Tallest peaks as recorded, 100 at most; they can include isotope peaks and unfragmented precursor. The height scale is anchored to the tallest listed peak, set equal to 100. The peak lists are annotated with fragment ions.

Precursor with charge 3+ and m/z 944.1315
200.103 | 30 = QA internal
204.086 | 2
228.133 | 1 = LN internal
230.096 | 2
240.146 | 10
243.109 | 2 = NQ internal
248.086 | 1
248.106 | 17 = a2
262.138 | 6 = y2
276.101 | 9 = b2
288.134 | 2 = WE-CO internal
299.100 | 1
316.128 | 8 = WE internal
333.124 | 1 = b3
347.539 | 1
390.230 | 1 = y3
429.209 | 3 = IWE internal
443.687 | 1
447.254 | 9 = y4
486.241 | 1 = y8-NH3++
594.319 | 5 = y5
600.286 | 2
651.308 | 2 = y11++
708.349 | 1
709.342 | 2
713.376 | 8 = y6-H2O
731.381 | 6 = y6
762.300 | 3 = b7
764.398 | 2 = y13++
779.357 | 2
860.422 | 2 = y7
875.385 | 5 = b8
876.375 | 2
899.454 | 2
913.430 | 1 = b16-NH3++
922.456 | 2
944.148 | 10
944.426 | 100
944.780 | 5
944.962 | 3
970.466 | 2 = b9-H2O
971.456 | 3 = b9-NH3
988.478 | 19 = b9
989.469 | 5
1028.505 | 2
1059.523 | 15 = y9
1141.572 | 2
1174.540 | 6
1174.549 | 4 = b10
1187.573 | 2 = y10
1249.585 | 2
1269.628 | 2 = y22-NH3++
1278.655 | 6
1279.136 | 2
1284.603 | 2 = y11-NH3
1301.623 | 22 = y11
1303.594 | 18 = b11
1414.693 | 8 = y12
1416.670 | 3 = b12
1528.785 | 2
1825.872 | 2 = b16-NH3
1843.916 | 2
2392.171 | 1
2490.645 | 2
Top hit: (+57.02)-SMGGKEDLIWELLNQAQEHFGKDK (low, 45%) / SMGGK(+57.02)EDLIWELLNQAQEHFGKDK (very low, 10%) / SM(+57.02)GGKEDLIWELLNQAQEHFGKDK (very low, 5%) / SMGGKE(+57.02)DLIWELLNQAQEHFGKDK (very low, 5%)
Observed mass: 2829.373 Da

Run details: Material from Homo sapiens was analysed. Recorded for this sample: material: cerebrospinal fluid. Peptides were produced with trypsin as the protease. Instrument = Q Exactive. Charge deconvolution was applied to those fragments whose charge was readable.